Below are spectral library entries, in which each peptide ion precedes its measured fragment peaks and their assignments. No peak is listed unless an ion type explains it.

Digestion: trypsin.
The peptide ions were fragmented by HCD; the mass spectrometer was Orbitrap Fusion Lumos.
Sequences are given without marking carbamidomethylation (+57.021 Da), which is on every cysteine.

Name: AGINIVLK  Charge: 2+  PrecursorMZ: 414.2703
MZ:129.066 i:5.86 ann:b2
MZ:129.102 i:37.77 ann:y1-H2O
MZ:130.086 i:22.82 ann:y1-NH3
MZ:147.113 i:59.65 ann:y1
MZ:242.149 i:6.41 ann:b3
MZ:242.185 i:8.54 ann:y2-H2O
MZ:260.197 i:90.07 ann:y2
MZ:328.198 i:20.04 ann:a4
MZ:356.196 i:100.00 ann:b4
MZ:359.266 i:56.17 ann:y3
MZ:370.243 i:5.90 ann:y7-NH3²⁺
MZ:441.284 i:6.09 ann:a5
MZ:469.276 i:14.37 ann:b5
MZ:540.352 i:7.03 ann:a6
MZ:568.345 i:5.91 ann:b6
MZ:586.392 i:23.46 ann:y5
Confidence in the match: 0.98